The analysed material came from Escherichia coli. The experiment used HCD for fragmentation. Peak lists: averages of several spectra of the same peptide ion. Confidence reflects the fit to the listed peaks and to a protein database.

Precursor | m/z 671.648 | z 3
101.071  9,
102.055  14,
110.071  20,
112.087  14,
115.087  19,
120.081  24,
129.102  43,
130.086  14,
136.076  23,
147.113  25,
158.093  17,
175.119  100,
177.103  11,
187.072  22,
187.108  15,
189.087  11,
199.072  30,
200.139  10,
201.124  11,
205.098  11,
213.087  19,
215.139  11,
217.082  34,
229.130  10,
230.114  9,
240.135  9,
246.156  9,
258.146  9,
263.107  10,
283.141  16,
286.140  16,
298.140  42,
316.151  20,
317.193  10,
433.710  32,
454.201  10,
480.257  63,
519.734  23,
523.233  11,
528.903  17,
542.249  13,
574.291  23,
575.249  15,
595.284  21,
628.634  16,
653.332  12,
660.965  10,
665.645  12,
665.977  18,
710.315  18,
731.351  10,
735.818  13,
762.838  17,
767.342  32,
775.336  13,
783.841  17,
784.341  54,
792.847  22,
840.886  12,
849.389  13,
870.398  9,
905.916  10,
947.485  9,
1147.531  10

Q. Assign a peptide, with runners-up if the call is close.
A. ESVLPGGAIEGDRDDYAAR with a sodium ion in place of a proton (+21.982 Da); the site is not settled
Chance of being right: 99%

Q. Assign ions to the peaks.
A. 175.119 is y1, 246.156 is y2, 317.193 is y3, 480.257 is y4, 595.284 is y5, 710.315 is y6, 433.710 is y7(2+), 519.734 is y9(2+), 792.847 is y15(2+), 849.389 is y16(2+), 628.634 is y18(3+), 217.082 is b2, 316.151 is b3, 1147.531 is b12, 767.342 is b15(2+), 158.093 is y1-NH3, 229.130 is y2-NH3, 735.818 is y14-NH3(2+), 784.341 is y15-NH3(2+), 840.886 is y16-NH3(2+), 199.072 is b2-H2O, 102.055 is a1, 189.087 is a2, 665.645 is prec-H2O(3+), 665.977 is prec-NH3(3+), 187.108 is internal SV, 283.141 is internal PGGA, 112.087 is Imm-R-NH3, 136.076 is Imm-Y